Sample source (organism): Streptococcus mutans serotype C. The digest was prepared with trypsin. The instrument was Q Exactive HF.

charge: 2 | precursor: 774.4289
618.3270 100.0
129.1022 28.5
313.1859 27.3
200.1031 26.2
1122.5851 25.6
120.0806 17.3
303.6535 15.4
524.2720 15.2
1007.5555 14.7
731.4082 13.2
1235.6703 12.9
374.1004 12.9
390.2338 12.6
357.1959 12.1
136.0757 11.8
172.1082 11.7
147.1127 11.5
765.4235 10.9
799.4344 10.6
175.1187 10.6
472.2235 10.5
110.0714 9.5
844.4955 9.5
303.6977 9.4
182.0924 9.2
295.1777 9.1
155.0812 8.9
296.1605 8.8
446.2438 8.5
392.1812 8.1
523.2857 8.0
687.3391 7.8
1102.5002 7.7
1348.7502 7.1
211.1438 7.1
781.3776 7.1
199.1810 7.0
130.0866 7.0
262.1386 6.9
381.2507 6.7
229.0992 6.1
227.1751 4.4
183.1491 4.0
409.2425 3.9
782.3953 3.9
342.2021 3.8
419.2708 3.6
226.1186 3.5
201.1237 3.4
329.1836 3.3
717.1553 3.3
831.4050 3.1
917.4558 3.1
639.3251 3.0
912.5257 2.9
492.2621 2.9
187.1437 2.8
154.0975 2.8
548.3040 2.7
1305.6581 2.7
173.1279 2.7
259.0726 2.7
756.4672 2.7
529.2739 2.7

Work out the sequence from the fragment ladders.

A neutral mass of 1546.843 Da follows from the precursor at m/z 774.4289 with charge 2+.

Reading from the C-terminal end, the y series starts at water plus a proton (19.018):
y1 147.1127: +128.0949 = K
y2 262.1386: +115.0259 = D
y3 390.2338: +128.0952 = K
y5 618.3270: +228.0932 = maybe D + L/I, or E + V, or M + P, or N + N; order not shown
y6 731.4082: +113.0812 = L/I
y7 844.4955: +113.0873 = L/I
y8 1007.5555: +163.0600 = Y
y9 1122.5851: +115.0296 = D
y10 1235.6703: +113.0852 = L/I
y11 1348.7502: +113.0799 = L/I
Final y -> MH+: 199.10 = maybe A + Q; order not shown

b series, read from the N-terminus, beginning at a proton (1.007):
b2 200.1031: +199.0958 = maybe A + Q; order not shown
b3 313.1859: +113.0828 = L/I

What the steps support is <199.0958>LLDYLL<228.0932>KDK; they leave the rest open. L is written for L/I.

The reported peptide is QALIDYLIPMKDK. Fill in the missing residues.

QA weighs 199.096, for the gap of 199.0958.
PM weighs 228.093, for the gap of 228.0932.
Total: 1546.843 Da calculated, 1546.843 Da from the precursor.

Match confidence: 0.99
Identified fragments: 129.10 = y1-H2O | 130.09 = y1-NH3 | 136.08 = immonium Y | 147.11 = y1 | 172.11 = a2 | 182.09 = b2-H2O | 183.15 = IP-CO internal | 199.18 = LI-CO internal | 200.10 = b2 | 211.14 = IP internal | 227.18 = LI internal | 229.10 = PM internal | 262.14 = y2 | 295.18 = b3-H2O | 296.16 = b3-NH3 | 313.19 = b3 | 342.20 = LID internal | 357.20 = PMK internal | 390.23 = y3 | 392.18 = IDY internal | 409.24 = b4-NH3 | 472.22 = PMKD internal | 523.29 = b5-H2O | 524.27 = b5-NH3 | 618.33 = y5 | 687.34 = b6-NH3 | 731.41 = y6 | 765.42 = p-H2O++ | 799.43 = b7-H2O | 844.50 = y7 | 912.53 = b8-H2O | 1007.56 = y8 | 1122.59 = y9 | 1235.67 = y10 | 1348.75 = y11